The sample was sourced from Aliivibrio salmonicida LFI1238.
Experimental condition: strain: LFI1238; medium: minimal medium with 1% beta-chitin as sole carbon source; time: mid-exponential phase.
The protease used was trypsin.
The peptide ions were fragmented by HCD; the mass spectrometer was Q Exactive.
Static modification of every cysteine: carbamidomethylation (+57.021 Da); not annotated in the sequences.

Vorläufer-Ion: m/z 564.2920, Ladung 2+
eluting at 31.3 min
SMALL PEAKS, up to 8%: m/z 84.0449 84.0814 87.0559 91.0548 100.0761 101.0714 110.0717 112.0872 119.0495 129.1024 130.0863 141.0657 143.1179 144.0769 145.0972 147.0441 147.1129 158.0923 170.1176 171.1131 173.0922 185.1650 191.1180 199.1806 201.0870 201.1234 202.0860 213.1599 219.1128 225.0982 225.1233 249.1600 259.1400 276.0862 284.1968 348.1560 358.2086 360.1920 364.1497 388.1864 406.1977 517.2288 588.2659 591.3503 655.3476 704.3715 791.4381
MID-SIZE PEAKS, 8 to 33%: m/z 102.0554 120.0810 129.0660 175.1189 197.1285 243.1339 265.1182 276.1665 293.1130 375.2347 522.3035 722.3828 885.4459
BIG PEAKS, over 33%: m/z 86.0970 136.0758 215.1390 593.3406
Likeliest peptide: EIYEAFVTR
How sure: near certain
Theoretical neutral mass: 1126.5659 Da | Cleavages seen: 7 of 8
Matched peaks:
ion	m/z
immonium E-H2O	84.04
immonium L/I	86.10
a1	102.06
immonium R-NH3	112.09
immonium F	120.08
immonium Y	136.08
y1-NH3	158.09
int(EA-CO)	173.09
y1	175.12
int(AF-CO)	191.12
int(EA)	201.09
int(VT)	201.12
a2	215.14
int(AF)	219.11
b2-H2O	225.12
b2	243.13
y2-NH3	259.14
int(YE-CO)	265.12
y2	276.17
int(YE)	293.11
int(EAF)	348.16
y3-NH3	358.21
int(YEA)	364.15
y3	375.23
b3-H2O	388.19
b3	406.20
b4-H2O	517.23
y4	522.30
b5-H2O	588.27
y5	593.34
y6-H2O	704.37
y6	722.38
y7	885.45